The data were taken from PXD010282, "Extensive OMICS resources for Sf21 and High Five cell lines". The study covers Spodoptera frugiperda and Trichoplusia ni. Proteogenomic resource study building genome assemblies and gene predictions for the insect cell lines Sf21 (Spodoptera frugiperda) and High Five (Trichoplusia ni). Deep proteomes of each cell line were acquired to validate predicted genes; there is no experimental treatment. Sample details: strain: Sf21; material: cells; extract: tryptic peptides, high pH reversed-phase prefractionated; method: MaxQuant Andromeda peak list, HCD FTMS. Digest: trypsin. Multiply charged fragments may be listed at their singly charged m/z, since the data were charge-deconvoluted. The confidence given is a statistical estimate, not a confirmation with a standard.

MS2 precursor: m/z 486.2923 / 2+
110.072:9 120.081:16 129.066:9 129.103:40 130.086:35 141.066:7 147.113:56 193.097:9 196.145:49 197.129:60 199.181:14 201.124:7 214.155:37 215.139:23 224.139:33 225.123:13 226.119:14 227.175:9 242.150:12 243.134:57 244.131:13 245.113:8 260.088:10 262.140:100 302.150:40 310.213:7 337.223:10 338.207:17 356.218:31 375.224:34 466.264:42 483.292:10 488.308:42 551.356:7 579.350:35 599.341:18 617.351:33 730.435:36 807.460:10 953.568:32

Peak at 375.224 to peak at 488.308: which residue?
Measured gap 113.084 versus residue mass 113.084: a match to leucine or isoleucine (L/I).

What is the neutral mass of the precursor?
Neutral mass: 970.570 Da; formula: (m/z − 1.00728) × 2.

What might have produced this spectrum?
QLLELIDK
How sure: 0.99

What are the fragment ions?
129.103 = y1-H2O; 130.086 = y1-NH3; 147.113 = y1; 199.181 = internal LL-CO; 214.155 = a2; 215.139 = internal LE-CO; 224.139 = b2-H2O; 225.123 = b2-NH3; 227.175 = internal LL; 242.150 = b2; 243.134 = internal LE; 244.131 = y2-H2O; 245.113 = y2-NH3; 262.140 = y2; 337.223 = b3-H2O; 338.207 = b3-NH3; 356.218 = internal LLE; 375.224 = y3; 466.264 = b4-H2O; 488.308 = y4; 579.350 = b5-H2O; 599.341 = y5-H2O; 617.351 = y5; 730.435 = y6; 807.460 = b7-H2O

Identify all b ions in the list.
b2.

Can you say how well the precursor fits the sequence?
By calculation the m/z is 486.2922, which means an error of +0.2 ppm.